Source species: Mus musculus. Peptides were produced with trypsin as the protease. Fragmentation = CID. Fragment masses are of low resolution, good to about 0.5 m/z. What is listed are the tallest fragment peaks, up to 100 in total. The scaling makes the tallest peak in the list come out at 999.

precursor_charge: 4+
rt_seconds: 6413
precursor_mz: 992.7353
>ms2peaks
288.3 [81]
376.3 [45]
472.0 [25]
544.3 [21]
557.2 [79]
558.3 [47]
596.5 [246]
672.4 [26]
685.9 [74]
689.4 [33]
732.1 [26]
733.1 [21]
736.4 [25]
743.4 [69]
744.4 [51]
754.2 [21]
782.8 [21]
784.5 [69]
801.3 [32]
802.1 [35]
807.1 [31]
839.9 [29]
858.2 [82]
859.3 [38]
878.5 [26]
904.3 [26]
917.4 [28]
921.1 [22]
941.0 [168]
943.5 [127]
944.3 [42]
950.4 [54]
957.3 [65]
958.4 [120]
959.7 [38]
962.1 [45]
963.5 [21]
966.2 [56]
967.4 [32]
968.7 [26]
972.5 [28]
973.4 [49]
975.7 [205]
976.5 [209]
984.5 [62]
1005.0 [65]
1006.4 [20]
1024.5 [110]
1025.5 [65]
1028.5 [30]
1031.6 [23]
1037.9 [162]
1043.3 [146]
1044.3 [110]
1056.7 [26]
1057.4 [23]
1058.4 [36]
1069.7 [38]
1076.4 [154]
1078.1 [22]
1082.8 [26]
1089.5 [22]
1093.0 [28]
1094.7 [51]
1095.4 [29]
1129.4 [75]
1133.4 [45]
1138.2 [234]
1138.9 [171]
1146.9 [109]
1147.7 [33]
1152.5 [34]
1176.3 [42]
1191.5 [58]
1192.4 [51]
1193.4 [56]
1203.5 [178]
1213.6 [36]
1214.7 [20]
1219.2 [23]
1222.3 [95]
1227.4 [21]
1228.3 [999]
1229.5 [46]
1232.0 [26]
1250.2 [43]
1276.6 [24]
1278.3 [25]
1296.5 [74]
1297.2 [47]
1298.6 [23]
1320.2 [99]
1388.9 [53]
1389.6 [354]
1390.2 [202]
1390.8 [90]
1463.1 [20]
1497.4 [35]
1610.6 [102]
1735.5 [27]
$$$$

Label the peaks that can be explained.
288.3 -> y2, 557.2 -> y5, 596.5 -> y11^2, 672.4 -> b4, 743.4 -> y7, 801.3 -> b5, 858.2 -> y8, 859.3 -> y8+i, 957.3 -> y9, 975.7 -> y27^3, 1024.5 -> b16^2, 1043.3 -> b7, 1044.3 -> b7+i, 1076.4 -> y10-H2O, 1146.9 -> b18^2, 1191.5 -> y11, 1192.4 -> y11+i, 1203.5 -> b19^2, 1296.5 -> b10, 1320.2 -> y12, 1389.6 -> b23^2

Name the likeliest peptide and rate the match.
(tmt)-TLEVEIEPGVRDGMEYPFIGEGEPHVDGEPGDLR (99%)

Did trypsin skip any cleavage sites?
Yes; the enzyme missed 1, after R11.

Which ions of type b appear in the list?
b4, b5, b7, b10, b16, b18, b19 and b23.

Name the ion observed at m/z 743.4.
For m/z 743.4, the assignment is y7: the last 7 residues (GEPGDLR), charge 1+.